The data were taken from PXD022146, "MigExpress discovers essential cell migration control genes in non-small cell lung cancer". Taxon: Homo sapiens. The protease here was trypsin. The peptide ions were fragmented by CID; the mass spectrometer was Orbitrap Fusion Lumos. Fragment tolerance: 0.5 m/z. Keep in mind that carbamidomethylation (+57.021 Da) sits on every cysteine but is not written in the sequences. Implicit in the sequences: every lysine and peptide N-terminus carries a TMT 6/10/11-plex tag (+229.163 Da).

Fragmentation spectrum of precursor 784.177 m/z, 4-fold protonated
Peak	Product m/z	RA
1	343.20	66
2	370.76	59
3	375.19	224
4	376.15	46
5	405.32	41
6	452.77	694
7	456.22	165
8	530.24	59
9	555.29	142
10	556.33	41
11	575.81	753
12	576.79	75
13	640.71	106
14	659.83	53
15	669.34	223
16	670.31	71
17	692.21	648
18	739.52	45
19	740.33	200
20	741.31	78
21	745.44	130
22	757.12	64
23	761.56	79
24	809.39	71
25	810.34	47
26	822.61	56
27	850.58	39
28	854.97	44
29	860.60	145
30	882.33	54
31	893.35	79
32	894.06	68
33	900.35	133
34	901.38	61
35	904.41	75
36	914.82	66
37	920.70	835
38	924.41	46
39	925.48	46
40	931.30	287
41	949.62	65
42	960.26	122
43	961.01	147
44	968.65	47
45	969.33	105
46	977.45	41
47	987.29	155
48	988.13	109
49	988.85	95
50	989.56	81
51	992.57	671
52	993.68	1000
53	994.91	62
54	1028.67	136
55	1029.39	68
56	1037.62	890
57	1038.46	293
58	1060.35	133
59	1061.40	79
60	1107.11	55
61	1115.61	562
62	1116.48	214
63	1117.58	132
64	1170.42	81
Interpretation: ILVNACCPGPVKTDMDGKDSIR
How sure: almost certain
Other possibilities: none
Elemental formula: C125[13C]12H232N33[15N]3O40S3; Monoisotopic mass: 3132.6702 Da; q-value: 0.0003; Observed mass: 3132.679 Da; Stretches of unproven order: P10-D14, M15-D16, G17-D19, S20-I21
Marked peaks: y15++ 1037.62, b19+++ 920.70, y8++ 575.81, y6++ 452.77, b14++ 992.57, y15+++ 692.21, b16++ 1115.61, y21+++ 931.30, y3+ 375.19, b4+ 669.34, b5+ 740.33, b2+ 456.22, b21+++ 987.29, y13++ 961.01, y19+++ 860.60, b3+ 555.29, y15-H2O++ 1028.67, b7+ 1060.35, b6+ 900.35, y16+++ 745.44, y13+++ 640.71, y14++ 988.85, b7+ 13C 1061.40, b5+ 13C 741.31, y6+ 904.41, b4+ 13C 670.31, b1+ 343.20, b6+ 13C 901.38, y3+ 13C 376.15, b3+ 13C 556.33